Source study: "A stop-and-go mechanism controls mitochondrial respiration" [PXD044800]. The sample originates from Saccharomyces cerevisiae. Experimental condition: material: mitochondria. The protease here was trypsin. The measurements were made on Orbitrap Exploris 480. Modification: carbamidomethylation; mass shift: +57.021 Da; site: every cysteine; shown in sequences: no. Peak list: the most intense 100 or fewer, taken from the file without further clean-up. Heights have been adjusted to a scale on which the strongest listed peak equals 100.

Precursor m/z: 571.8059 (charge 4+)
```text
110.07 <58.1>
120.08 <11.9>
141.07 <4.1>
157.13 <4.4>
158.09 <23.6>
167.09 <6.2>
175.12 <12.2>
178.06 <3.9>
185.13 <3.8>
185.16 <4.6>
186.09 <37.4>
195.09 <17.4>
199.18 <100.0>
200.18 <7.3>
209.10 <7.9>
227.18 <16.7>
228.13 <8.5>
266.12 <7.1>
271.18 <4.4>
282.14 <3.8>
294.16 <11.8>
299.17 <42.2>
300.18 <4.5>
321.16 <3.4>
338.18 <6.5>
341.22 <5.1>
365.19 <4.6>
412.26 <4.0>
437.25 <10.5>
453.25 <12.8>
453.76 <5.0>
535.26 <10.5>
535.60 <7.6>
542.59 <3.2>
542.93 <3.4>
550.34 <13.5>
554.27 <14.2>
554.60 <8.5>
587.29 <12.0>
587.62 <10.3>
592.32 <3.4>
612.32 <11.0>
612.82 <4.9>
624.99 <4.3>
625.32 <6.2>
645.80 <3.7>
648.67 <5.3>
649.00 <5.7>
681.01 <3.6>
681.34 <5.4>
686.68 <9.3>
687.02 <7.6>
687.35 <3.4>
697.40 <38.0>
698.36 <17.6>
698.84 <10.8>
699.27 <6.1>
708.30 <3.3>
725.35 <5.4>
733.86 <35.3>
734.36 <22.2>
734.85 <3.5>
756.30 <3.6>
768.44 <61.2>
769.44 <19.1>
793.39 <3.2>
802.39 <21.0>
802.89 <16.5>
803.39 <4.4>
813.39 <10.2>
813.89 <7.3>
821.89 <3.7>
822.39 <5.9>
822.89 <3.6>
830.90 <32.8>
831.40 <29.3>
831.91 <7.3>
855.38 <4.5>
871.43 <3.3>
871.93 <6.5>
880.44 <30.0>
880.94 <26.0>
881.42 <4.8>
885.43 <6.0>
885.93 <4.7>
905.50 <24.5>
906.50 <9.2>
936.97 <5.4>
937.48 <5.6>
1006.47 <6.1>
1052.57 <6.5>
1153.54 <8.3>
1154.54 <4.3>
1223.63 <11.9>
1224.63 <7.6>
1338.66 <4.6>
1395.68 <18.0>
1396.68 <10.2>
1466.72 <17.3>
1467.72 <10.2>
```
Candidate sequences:
* LINAIVGHAGDGNFHAFIVYR: 99%
PTMs: none
Formula: C106H158N30O27
Monoisotopic mass: 2283.1913 Da
Precursor error: +1.4 ppm
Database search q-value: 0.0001
Ion assignments: 110.07 imm(H), 120.08 imm(F), 157.13 AI-CO internal, 158.09 y1-NH3, 167.09 GH-CO internal, 175.12 y1, 185.13 AI internal, 186.09 NA internal, 195.09 GH internal, 199.18 a2, 200.18 a2 iso1, 209.10 HA internal, 227.18 b2, 228.13 IN internal, 266.12 GHA internal, 294.16 VGH internal, 299.17 INA internal, 300.18 INA internal iso1, 321.16 y2-NH3, 338.18 y2, 341.22 b3, 365.19 VGHA internal, 412.26 b4, 437.25 y3, 453.25 y7++, 453.76 y7++ iso1, 535.26 y14+++, 535.60 y14+++ iso1, 550.34 y4, 554.27 y15+++, 554.60 y15+++ iso1, 587.29 y16+++, 587.62 y16+++ iso1, 612.32 y10++, 612.82 y10++ iso1, 624.99 y17+++, 625.32 y17+++ iso1, 648.67 y18+++, 649.00 y18+++ iso1, 686.68 y19+++, 687.02 y19+++ iso1, 687.35 y19+++ iso2, 697.40 y5, 725.35 y13-NH3++, 733.86 y13++, 734.36 y13++ iso1, 768.44 y6, 769.44 y6 iso1, 793.39 y14-H2O++, 802.39 y14++, 802.89 y14++ iso1, 803.39 y14++ iso2, 821.89 y15-H2O++, 822.39 y15-NH3++, 822.89 y15-NH3++ iso1, 830.90 y15++, 831.40 y15++ iso1, 831.91 y15++ iso2, 871.43 y16-H2O++, 871.93 y16-NH3++, 880.44 y16++, 880.94 y16++ iso1, 905.50 y7, 906.50 y7 iso1, 936.97 y17++, 937.48 y17++ iso1, 1052.57 y8, 1223.63 y10, 1224.63 y10 iso1, 1338.66 y11, 1395.68 y12, 1396.68 y12 iso1, 1466.72 y13, 1467.72 y13 iso1